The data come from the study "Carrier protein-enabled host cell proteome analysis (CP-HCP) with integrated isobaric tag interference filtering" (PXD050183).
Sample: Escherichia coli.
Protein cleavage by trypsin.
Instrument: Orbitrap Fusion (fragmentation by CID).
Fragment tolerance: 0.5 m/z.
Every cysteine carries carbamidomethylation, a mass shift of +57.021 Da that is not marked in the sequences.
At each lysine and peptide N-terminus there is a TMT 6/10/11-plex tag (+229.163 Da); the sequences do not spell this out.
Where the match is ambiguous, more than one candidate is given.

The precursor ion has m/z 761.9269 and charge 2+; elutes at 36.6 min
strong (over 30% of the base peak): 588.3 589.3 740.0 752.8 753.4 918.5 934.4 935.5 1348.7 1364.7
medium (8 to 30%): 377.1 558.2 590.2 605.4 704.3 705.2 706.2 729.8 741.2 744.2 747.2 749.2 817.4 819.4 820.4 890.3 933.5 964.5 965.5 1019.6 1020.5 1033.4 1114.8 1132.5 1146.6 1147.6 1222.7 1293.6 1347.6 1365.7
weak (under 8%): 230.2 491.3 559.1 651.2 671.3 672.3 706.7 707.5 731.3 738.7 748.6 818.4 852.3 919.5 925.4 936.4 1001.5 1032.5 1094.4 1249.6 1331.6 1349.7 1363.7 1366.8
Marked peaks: 704.3: y6, 817.4: y7, 918.5: y8, 1032.5: y9, 1146.6: y10, 377.1: b1, 491.3: b2, 706.2: b4, 819.4: b5, 1019.6: b7, 1132.5: b8, 1348.7: b10, 588.3: b3-NH3, 1001.5: b7-H2O, 1114.8: b8-H2O, 1331.6: b10-NH3, 605.4: b3 or y5, 752.8: precursor-H2O²⁺, 820.4: b5 isotope, 919.5: y8 isotope, 1020.5: b7 isotope, 1147.6: y10 isotope, 1349.7: b10 isotope
Best match: FNNTIVTITDR, secure
Elemental formula: C64[13C]4H112N17[15N]O21
Mass error: +2.5 ppm
Explained intensity: 37%
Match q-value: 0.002
Neutral mass: 1521.839 Da
Order not fixed by the main ion series: V6-T7, T9-D10